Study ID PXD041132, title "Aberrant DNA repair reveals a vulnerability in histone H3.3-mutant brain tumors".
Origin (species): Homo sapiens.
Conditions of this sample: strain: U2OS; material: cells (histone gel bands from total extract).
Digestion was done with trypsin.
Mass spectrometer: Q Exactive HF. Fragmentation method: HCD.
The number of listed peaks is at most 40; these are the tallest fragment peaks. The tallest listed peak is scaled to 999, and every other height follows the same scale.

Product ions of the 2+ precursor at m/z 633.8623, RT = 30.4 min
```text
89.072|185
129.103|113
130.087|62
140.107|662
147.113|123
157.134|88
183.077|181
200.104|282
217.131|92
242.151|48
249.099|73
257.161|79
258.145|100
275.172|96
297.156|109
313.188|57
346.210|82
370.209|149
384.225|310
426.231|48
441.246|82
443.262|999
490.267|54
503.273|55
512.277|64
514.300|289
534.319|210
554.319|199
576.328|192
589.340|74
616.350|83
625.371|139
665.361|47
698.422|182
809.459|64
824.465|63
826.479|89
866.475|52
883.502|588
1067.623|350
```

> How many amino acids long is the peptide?
Residues: 11.

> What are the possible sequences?
AQK[Propionyl]GQK[Propionyl]APAQK
Match confidence: very likely
Alternative assignments: none

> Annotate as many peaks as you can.
129.10: y_1-H2O+, 130.09: y_1-NH3+, 147.11: y_1+, 183.08: b_2-NH3+, 200.10: b_2+, 242.15: int(K[Propionyl]G), 257.16: y_2-H2O+, 258.15: y_2-NH3+, 275.17: y_2+, 297.16: int(PAQ), 313.19: int(QK[Propionyl]), 346.21: y_3+, 370.21: int(QK[Propionyl]G), 384.23: b_3+, 441.25: b_4+, 443.26: y_4+, 514.30: y_5+, 534.32: y_9++, 698.42: y_6+, 809.46: y_7-NH3+, 824.47: b_7+, 826.48: y_7+, 866.48: y_8-NH3+, 883.50: y_8+, 1067.62: y_9+

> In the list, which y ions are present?
y1, y2, y3, y4, y5, y6, y7, y8 and y9.

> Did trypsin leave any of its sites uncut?
It has none.